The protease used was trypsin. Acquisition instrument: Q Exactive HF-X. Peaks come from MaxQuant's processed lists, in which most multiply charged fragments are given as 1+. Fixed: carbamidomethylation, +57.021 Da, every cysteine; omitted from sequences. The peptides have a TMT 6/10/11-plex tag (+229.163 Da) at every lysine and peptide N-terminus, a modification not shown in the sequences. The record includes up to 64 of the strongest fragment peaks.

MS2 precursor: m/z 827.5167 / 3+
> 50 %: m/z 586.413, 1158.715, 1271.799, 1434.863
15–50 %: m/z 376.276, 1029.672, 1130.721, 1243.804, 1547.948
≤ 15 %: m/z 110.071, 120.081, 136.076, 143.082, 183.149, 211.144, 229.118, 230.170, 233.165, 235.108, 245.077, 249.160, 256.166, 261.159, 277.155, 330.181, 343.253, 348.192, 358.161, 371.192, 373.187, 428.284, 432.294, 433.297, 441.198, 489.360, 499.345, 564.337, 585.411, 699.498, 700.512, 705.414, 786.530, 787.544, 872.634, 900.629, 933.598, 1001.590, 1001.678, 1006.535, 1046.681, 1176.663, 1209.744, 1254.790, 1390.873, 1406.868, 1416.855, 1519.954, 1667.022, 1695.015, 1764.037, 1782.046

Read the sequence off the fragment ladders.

Charge 3+ and m/z 827.5167 put the neutral mass of the precursor at 2479.528 Da.

Starting from water plus a proton (19.018), the y series reads from the C-terminus:
y1 376.276: +357.258 = K(+229.16)
y2 489.360: +113.084 = L/I
y3 586.413: +97.053 = P
y4 699.498: +113.085 = L/I
y5 786.530: +87.032 = S
y6 933.598: +147.068 = F
y7 1046.681: +113.083 = L/I
y8 1209.744: +163.063 = Y
Gap from the last y ion to MH+: 1270.79 = an unread stretch

Reading the b ions from the N-terminus, with a proton (1.007) as the start:
b1 343.253: +342.246 = L/I with the terminal +229.16
b2 700.512: +357.259 = K(+229.16)
b3 787.544: +87.032 = S
b4 900.629: +113.085 = L/I
b5 1029.672: +129.043 = E
b6 1158.715: +129.043 = E
b7 1271.799: +113.084 = L/I
b8 1434.863: +163.064 = Y
b9 1547.948: +113.085 = L/I
b10 1695.015: +147.067 = F
b11 1782.046: +87.031 = S

We match the spectrum to IKSLEEIYLFSLPIK, calculated mass 2479.527 Da. These steps cannot tell L from I.

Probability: 0.99
Fragment ions: 120.081 is imm. F | 136.076 is imm. Y | 183.149 is internal LP-CO | 211.144 is internal LP | 230.170 is cleaved tag | 233.165 is internal LF-CO | 235.108 is internal FS | 249.160 is internal IY-CO | 261.159 is internal LF | 277.155 is internal IY | 330.181 is internal LFS-H2O | 343.253 is b1 | 348.192 is internal LFS | 376.276 is y1 | 489.360 is y2 | 586.413 is y3 | 699.498 is y4 | 700.512 is b2 | 786.530 is y5 | 787.544 is b3 | 872.634 is a4 | 900.629 is b4 | 933.598 is y6 | 1001.678 is a5 | 1029.672 is b5 | 1046.681 is y7 | 1130.721 is a6 | 1158.715 is b6 | 1209.744 is y8 | 1243.804 is a7 | 1271.799 is b7 | 1406.868 is a8 | 1416.855 is b8-H2O | 1434.863 is b8 | 1519.954 is a9 | 1547.948 is b9 | 1667.022 is a10 | 1695.015 is b10 | 1764.037 is b11-H2O | 1782.046 is b11